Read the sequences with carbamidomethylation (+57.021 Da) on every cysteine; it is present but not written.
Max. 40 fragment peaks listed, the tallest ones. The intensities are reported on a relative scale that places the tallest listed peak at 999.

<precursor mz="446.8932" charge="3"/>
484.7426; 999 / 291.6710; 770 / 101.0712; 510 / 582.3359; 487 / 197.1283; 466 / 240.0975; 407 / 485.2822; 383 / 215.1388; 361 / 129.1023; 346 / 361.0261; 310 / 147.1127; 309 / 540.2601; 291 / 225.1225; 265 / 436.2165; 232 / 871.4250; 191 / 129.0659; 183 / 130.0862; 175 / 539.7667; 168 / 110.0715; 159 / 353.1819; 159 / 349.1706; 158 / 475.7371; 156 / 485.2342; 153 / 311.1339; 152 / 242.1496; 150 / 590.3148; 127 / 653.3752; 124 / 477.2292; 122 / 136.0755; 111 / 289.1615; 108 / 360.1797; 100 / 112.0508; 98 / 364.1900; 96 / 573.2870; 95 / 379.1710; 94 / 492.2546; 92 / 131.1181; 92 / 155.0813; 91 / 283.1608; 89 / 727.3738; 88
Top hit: ELQPGSHIQSDK, almost certain, 99%
Matched intensity: 57%
Backbone bonds with an ion: 7 of 11
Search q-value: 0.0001
From protein: Choline dehydrogenase, mitochondrial (CHDH, Q8NE62)
Measured neutral mass: 1337.658 Da
Residues whose order the peaks leave open: E1-Q3, G5-S6, S10-D11
Ion assignments:
imm(Q) 101.07
imm(H) 110.07
y1-H2O 129.10
y1-NH3 130.09
y1 147.11
int PG 155.08
a2 215.14
b2-H2O 225.12
int LQ 242.15
y3 349.17
b3-H2O 353.18
y6²⁺ 364.19
int PGSH 379.17
y8²⁺ 436.22
y9-H2O²⁺ 475.74
y4 477.23
y9²⁺ 484.74
int PGSHI 492.25
y10-H2O²⁺ 539.77
y10-NH3²⁺ 540.26
y5-NH3 573.29
y5 590.31
y6 727.37
y8 871.43

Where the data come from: Sample from Homo sapiens. Sample details: material: brain; extract: sarkosyl-insoluble fraction; method: label-free LC-MS/MS, Q Exactive Plus. Proteins were proteolysed with trypsin. Fragmented by HCD.